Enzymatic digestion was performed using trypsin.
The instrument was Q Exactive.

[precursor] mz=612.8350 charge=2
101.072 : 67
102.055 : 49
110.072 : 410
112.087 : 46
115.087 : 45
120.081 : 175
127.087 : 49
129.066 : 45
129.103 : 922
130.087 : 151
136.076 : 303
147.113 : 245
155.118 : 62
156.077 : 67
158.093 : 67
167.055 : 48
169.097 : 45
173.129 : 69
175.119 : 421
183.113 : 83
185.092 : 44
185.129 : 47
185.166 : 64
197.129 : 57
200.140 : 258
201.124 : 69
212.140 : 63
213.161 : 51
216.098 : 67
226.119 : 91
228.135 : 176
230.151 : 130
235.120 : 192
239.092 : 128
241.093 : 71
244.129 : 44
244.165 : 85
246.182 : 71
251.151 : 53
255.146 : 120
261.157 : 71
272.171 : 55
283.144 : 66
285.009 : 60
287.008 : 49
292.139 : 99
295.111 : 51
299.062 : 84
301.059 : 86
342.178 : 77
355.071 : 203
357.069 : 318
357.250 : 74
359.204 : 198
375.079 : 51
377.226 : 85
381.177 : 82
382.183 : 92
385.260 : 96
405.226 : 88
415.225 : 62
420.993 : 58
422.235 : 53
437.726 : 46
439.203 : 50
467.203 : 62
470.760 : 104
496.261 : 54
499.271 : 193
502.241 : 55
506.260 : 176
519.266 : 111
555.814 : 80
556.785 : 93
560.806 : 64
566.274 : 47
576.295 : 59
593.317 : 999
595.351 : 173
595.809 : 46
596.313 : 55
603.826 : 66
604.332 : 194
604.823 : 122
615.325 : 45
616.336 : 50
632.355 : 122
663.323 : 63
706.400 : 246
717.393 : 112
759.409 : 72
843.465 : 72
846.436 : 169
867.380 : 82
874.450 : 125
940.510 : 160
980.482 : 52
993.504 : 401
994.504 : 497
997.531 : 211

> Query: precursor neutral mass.
That works out to 1223.655 Da: (m/z − 1.00728) × 2.

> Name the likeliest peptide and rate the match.
NLGPHLPHPSR [firm]

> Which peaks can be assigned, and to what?
110.07,imm H
112.09,imm R-NH3
158.09,y1-NH3
175.12,y1
200.14,a2
228.14,b2
292.14,int GPH
342.18,y3-NH3
359.20,y3
405.23,int LGPH
422.24,y7++
470.76,y8++
496.26,y4
499.27,y9++
502.24,b5-NH3
519.27,b5
555.81,y10++
576.30,y5-NH3
593.32,y5
603.83,parent-H2O++
615.33,b6-NH3
632.36,b6
706.40,y6
843.47,y7
940.51,y8
997.53,y9

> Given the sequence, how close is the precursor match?
Calculation gives m/z 612.8334, hence an error of +2.5 ppm.

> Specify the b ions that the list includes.
b2, b5 and b6.

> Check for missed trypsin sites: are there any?
There are none.